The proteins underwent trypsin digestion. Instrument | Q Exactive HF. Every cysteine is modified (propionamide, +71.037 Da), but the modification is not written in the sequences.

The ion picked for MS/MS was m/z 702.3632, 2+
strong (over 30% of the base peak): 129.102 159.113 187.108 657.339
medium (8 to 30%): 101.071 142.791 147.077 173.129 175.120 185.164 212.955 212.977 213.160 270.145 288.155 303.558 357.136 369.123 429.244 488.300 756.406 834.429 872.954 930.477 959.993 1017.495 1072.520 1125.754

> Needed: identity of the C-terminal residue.
Lysine, K.

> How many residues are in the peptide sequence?
It has 15 residues.

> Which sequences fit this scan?
SVTVSSSVPMPAGGK, probability 99%

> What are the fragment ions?
y1-H2O (129.102), a2 (159.113), b2 (187.108), b3-H2O (270.145), b3 (288.155), y5 (429.244), y7 (657.339), y8 (756.406), y10 (930.477), y11 (1017.495), b11 (1072.520)

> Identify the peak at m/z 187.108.
What appears at m/z 187.108 is b2, namely the first 2 residues (SV), charge 1+.